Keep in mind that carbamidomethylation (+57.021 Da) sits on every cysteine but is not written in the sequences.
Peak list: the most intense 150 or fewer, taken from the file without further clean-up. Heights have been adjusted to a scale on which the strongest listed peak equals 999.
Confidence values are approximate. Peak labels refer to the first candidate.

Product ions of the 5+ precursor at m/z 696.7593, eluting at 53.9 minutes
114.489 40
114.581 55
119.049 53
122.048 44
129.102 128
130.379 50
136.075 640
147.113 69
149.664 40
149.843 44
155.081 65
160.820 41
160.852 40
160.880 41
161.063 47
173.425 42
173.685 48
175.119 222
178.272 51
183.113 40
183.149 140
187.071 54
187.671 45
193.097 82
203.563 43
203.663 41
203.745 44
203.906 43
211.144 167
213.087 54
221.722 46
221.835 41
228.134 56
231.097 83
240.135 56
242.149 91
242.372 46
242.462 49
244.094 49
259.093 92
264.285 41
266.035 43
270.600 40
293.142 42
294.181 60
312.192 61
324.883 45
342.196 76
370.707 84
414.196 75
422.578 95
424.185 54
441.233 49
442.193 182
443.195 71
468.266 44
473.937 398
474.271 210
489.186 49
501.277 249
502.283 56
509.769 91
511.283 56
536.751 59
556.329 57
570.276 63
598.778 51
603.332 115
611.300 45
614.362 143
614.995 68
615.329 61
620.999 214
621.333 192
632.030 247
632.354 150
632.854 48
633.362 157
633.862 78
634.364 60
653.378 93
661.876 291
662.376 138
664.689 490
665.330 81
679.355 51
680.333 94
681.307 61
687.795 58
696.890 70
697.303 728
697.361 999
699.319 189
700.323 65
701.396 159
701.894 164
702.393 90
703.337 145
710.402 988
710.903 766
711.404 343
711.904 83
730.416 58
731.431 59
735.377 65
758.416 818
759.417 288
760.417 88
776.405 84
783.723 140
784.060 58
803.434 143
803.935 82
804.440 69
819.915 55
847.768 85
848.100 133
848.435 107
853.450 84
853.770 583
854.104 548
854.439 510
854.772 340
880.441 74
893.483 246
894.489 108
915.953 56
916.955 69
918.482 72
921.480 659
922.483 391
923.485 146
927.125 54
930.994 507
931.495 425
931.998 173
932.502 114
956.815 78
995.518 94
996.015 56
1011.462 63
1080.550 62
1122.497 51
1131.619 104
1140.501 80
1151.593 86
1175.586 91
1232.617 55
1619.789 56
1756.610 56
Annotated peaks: 175.119 y1, 556.329 y9^2, 633.362 y11^2, 422.578 y11^3, 661.876 y12^2, 710.402 y13^2, 473.937 y13^3, 803.434 y15^2, 930.994 y18^2, 620.999 y18^3, 995.518 y19^2, 783.723 y22^3, 853.770 y24^3, 927.125 y26^3, 501.277 b5, 614.362 b6, 701.396 b7, 758.416 b8, 921.480 b9, 509.769 b10^2, 1131.619 b11, 1619.789 b15, 701.894 y13-NH3^2, 342.196 b7-H2O^2, 370.707 b8-H2O^2, 730.416 a8, 893.483 a9, 155.081 int. PG, 183.149 int. PL-CO, 187.071 int. GE, 211.144 int. PL, 213.087 int. TE-H2O, 231.097 int. TE, 259.093 int. EE, 294.181 int. PLT-H2O, 312.192 int. PLT, 441.233 int. PLTE, 442.193 int. PGTGE, 489.186 int. TEEE, 570.276 int. PLTEE, 699.319 int. PLTEEE, 136.075 imm Y, 443.195 int. PGTGE isotope, 474.271 y13^3 isotope, 502.283 b5 isotope, 621.333 y18^3 isotope, 633.862 y11^2 isotope, 634.364 y11^2 2nd isotope, 662.376 y12^2 isotope, 700.323 int. PLTEEE isotope, 702.393 y13-NH3^2 isotope, 710.903 y13^2 isotope, 711.404 y13^2 2nd isotope, 711.904 y13^2 3rd isotope, 759.417 b8 isotope, 760.417 b8 2nd isotope, 784.060 y22^3 isotope, 803.935 y15^2 isotope, 804.440 y15^2 2nd isotope, 854.104 y24^3 isotope, 854.439 y24^3 2nd isotope, 854.772 y24^3 3rd isotope, 894.489 a9 isotope, 922.483 b9 isotope, 923.485 b9 2nd isotope, 931.495 y18^2 isotope, 931.998 y18^2 2nd isotope, 932.502 y18^2 3rd isotope, 996.015 y19^2 isotope
Suggested sequence: RSSLGLSGYPLTEEEPGTGEPGPGGPYPRPLRR
Confidence: highly likely, 90%
Mods: none
Molecular formula: C152H239N45O49
Calculated mass: 3478.7593 Da
Mass error: +0.2 ppm
Bond coverage: 15 of 32
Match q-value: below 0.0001
Source protein: EF-hand calcium-binding domain-containing protein 4B (CRACR2A, Q9BSW2)
Protein's organism: Homo sapiens
Neutral mass: 3478.760 Da
Order taken from the database: R1-G5, T12-E14, P16-T18, G19-E20, P23-G24, G25-R32

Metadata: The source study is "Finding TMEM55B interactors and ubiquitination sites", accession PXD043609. The specimen is from Homo sapiens. Recorded for this sample: strain: U2OS; material: cells; genotype: overexpression of TMEM55B-GFP; extract: GFP immunoprecipitation, gel bands. Enzyme used for proteolysis: trypsin. The instrument in this experiment was Orbitrap Fusion Lumos; ions were fragmented by HCD.